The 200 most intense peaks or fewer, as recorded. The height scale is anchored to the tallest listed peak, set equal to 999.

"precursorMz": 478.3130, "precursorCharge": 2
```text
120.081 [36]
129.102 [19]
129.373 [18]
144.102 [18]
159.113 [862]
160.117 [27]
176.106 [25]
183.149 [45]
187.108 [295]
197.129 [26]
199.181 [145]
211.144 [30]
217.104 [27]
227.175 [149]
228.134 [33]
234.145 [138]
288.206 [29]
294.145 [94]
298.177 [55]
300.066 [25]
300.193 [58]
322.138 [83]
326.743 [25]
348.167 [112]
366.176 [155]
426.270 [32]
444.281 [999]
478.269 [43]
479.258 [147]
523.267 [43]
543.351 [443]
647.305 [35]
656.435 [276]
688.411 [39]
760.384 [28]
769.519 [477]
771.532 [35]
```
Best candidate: SVLIVPLSK
Confidence in the match: near certain
Could also be: none
Formula: C45H82N10O12
Precursor mass error: +0.1 ppm
Explained intensity: 80%
Bond coverage: 5 of 8
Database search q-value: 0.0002
Source protein: LOW QUALITY PROTEIN: nuclear pore complex protein Nup205 (LOC113493667, A0A7E5VGK5)
Position in protein: 859-867
Protein's organism: Trichoplusia ni
Order not shown by the fragments: S1-V2, P6-L7, S8-K9
Peak assignments:
y(1)-H2O+ 129.102
a(2)+ 159.113
a(2)+ isotope 160.117
int. PL-CO 183.149
b(2)+ 187.108
int. VP 197.129
int. LI-CO 199.181
int. PL 211.144
int. LI 227.175
y(2)+ 234.145
int. PLS 298.177
b(3)+ 300.193
y(4)-H2O+ 426.270
y(4)+ 444.281
y(5)+ 543.351
y(6)+ 656.435
y(7)+ 769.519

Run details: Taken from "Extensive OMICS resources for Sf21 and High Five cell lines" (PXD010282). Organisms in this study: Spodoptera frugiperda and Trichoplusia ni. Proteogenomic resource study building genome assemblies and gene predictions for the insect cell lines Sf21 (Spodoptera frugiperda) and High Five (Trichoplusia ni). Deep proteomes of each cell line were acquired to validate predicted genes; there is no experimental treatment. Recorded for this sample: strain: High Five; material: cells; extract: tryptic peptides, high pH reversed-phase prefractionated; method: MaxQuant Andromeda peak list, HCD FTMS. Digest: trypsin. Fragment m/z values are singly charged equivalents where a charge could be assigned, and as recorded otherwise.